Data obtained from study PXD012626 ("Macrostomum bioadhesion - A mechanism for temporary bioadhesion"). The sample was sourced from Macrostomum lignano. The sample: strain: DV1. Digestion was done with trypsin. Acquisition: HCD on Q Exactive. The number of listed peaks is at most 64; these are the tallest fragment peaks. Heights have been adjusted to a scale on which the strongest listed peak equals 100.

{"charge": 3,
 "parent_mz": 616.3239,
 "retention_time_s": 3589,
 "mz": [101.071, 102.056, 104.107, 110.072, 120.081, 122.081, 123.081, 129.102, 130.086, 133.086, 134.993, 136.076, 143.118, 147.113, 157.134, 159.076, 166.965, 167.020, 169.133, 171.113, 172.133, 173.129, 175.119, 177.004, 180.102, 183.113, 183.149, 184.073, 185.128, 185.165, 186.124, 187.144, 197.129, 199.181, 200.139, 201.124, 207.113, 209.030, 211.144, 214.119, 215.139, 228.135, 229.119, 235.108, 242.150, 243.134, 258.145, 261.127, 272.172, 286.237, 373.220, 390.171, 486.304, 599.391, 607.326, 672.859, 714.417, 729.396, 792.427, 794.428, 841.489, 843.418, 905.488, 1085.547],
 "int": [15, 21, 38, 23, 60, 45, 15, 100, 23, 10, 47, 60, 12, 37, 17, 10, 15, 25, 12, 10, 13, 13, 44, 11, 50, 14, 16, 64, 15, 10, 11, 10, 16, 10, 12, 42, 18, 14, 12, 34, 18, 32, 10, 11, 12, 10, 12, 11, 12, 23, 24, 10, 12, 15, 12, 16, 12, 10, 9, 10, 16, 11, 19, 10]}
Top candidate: IM[Oxidation]EINATTDKDLLPTR
Confidence: 90%
Not ruled out: -
Modifications: oxidation on M2 | Elemental formula: C78H135N21O28S | Calculated mass: 1845.9506 Da | Matched intensity: 15% | Bonds covered: 8 of 15 | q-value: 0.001 | Precursor neutral mass: 1845.950 Da
Labelled peaks:
- y1, 175.12
- y3, 373.22
- imm. E, 102.06
- b2-CH4SO, 197.13
- y12²⁺, 672.86
- y5, 599.39
- y6, 714.42
- y11-NH3²⁺, 607.33
- y4, 486.30
- b2, 261.13
- b3, 390.17
- y13²⁺, 729.40